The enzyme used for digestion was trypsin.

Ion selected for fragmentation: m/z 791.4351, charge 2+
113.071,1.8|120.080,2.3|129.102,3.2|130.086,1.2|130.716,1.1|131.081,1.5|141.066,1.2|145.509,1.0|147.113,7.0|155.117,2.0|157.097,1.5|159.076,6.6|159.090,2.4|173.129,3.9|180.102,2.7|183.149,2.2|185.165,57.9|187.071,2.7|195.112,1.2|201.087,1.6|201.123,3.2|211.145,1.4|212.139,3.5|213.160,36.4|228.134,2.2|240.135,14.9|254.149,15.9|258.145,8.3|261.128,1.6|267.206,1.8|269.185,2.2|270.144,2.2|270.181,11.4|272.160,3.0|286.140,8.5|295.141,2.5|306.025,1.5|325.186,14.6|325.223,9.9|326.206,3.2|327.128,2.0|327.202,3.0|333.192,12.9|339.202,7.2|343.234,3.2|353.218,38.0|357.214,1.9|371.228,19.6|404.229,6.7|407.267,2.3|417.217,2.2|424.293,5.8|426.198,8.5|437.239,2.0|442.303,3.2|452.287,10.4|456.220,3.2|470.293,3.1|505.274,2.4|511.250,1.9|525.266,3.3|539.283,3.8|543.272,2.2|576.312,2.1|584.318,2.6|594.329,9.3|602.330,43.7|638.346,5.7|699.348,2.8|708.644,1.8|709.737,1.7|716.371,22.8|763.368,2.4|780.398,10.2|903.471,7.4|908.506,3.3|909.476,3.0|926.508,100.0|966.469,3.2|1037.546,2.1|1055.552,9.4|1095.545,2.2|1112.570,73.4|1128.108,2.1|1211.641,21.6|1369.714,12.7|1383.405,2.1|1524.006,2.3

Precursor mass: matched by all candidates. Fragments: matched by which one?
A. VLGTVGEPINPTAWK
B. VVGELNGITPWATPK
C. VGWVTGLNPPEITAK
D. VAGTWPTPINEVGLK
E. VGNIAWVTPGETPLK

Choose A, VLGTVGEPINPTAWK. Matched fragment ions of the b and y series: 15 for A, 2 for B, 2 for C, 3 for D and 2 for E.

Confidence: confident, 99%
Peaks accounted for: {"y1-H2O": 129.102, "y1-NH3": 130.086, "int. GT-CO": 131.081, "int. GT-H2O": 141.066, "y1": 147.113, "int. VG": 157.097, "int. GT": 159.076, "W immonium": 159.090, "int. TV-CO": 173.129, "int. PI-CO": 183.149, "a2": 185.165, "int. GE": 187.071, "int. TV": 201.123, "int. PI": 211.145, "b2": 213.160, "int. IN": 228.134, "int. GTV-H2O": 240.135, "int. LGT-H2O": 254.149, "int. GTV": 258.145, "int. PTA": 270.144, "b3": 270.181, "int. LGT": 272.160, "int. VGE": 286.140, "int. PIN": 325.186, "y2": 333.192, "a4": 343.234, "b4-H2O": 353.218, "b4": 371.228, "y3": 404.229, "a5": 442.303, "b5-H2O": 452.287, "int. PTAW": 456.220, "b5": 470.293, "y4": 505.274, "y5-H2O": 584.318, "y5": 602.330, "b7-H2O": 638.346, "y6-NH3": 699.348, "y6": 716.371, "y8-H2O": 908.506, "y8-NH3": 909.476, "y8": 926.508, "y9-H2O": 1037.546, "y9": 1055.552, "y10-NH3": 1095.545, "y10": 1112.570, "y11": 1211.641, "y13": 1369.714}